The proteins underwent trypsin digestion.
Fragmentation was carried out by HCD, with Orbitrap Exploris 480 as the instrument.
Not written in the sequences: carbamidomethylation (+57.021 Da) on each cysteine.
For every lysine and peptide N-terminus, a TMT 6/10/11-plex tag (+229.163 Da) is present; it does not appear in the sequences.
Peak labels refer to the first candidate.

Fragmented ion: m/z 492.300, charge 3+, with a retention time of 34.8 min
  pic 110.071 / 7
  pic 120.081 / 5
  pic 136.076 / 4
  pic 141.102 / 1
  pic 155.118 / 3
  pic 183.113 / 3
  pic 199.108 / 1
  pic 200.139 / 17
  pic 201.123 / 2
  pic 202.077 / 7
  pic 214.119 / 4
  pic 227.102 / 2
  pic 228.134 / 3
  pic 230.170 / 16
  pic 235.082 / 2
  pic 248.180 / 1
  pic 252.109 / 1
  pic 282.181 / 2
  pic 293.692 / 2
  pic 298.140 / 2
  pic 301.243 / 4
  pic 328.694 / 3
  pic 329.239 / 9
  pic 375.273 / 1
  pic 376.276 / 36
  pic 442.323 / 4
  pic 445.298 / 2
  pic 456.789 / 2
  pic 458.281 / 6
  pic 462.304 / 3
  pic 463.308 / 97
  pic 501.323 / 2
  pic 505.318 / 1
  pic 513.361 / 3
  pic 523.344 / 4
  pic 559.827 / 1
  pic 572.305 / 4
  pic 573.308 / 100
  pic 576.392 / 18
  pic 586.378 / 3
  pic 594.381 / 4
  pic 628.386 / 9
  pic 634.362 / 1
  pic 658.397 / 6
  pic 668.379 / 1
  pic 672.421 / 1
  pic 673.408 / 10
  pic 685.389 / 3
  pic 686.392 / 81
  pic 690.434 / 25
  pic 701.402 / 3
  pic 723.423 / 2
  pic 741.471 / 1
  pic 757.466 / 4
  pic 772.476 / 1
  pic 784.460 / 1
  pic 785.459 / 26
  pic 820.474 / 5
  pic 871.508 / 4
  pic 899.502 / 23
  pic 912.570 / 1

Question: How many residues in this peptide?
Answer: Peptide length = 9 residues.

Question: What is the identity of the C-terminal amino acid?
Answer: Lysine, K.

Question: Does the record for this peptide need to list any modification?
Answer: No, nothing to report.

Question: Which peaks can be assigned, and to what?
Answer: b3 573.308 | y2 463.308 | b4 686.392 | y1 376.276 | b5 785.459 | y4 690.434 | b6 899.502 | y3 576.392 | internal-NI-28 200.139 | whole tag 230.170 | y4-17 673.408 | b1 329.239 | b2 458.281 | a4 658.397 | internal-VN 214.119 | a5 757.466 | a1 301.243 | a6 871.508 | internal-IS-18 183.113 | internal-NI 228.134 | y2-18 445.298 | internal-IS 201.123 | y5-17 772.476 | b4-18 668.379 | y4-18 672.421

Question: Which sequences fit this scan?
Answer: VEDLVNISK
Match confidence: 0.99

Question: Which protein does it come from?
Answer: Glutamine--fructose-6-phosphate aminotransferase [isomerizing] (glmS, A0A411DPV4, Chryseobacterium indologenes), residues 52 to 60.

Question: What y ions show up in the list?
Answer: y1, y2, y3 and y4.

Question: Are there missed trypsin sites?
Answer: Zero missed sites.

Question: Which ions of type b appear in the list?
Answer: b1, b2, b3, b4, b5 and b6.